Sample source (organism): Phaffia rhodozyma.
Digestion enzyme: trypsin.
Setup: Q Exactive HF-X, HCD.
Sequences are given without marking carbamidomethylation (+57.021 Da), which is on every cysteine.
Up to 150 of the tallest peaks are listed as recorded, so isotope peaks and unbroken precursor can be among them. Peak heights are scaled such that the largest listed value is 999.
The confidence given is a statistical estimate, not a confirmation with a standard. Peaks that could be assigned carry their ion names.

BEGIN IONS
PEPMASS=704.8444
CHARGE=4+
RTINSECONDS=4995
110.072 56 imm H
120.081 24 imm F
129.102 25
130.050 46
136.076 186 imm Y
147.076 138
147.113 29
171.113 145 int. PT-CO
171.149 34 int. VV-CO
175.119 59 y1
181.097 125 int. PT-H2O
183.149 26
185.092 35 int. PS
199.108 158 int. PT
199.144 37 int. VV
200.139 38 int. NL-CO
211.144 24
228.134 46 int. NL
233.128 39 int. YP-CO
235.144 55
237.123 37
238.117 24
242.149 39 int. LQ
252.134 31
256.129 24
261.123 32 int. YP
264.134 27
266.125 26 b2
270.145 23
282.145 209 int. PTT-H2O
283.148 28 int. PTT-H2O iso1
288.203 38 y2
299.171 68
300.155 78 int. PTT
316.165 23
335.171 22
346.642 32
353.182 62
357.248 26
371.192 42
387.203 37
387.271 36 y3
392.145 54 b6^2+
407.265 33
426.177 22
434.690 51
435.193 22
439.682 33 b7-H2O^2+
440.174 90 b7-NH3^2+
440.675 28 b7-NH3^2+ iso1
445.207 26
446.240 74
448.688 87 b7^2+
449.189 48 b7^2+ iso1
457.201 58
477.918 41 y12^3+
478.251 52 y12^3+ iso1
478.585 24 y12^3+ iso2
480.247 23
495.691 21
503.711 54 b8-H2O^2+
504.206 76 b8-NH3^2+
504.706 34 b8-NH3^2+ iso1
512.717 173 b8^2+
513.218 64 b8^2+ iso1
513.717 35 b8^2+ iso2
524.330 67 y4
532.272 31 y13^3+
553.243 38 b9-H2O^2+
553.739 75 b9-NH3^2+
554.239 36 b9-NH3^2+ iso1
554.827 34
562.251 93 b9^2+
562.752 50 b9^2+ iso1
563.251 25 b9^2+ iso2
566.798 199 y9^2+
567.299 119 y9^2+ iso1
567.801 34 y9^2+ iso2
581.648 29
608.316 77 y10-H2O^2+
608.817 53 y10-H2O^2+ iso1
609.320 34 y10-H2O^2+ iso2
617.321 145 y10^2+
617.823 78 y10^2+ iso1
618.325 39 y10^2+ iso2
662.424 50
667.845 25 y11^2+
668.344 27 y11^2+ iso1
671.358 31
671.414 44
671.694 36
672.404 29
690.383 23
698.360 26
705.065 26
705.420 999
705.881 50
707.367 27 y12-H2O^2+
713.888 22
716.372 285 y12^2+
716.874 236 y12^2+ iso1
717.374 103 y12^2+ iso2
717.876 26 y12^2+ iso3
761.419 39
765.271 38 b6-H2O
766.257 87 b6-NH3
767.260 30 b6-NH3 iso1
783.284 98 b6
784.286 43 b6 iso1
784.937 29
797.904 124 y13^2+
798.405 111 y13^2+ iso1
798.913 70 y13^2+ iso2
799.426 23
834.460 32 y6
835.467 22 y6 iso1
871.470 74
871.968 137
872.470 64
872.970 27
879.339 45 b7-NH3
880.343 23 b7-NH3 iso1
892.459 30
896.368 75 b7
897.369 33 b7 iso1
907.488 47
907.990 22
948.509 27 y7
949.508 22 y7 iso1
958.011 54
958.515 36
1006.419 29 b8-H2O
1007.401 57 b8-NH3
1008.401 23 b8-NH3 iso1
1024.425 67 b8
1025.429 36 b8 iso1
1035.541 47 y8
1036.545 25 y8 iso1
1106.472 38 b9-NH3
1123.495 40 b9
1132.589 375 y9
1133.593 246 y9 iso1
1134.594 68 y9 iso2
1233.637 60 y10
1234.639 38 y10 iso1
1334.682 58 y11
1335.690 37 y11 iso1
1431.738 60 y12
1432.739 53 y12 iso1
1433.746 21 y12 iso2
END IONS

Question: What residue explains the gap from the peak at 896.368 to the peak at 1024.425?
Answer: The interval measures 128.057 and matches glutamine (Q), residue mass 128.059.

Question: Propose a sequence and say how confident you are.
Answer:
1. QHQDCNLQVVYPTTPSNYFHVLR 99%

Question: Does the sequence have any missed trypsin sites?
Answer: None present.

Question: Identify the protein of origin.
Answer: 2-oxoglutarate dehydrogenase, mitochondrial (A0A0F7SJU1), residues 810 to 832.

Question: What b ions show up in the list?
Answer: b2, b6, b7, b8 and b9.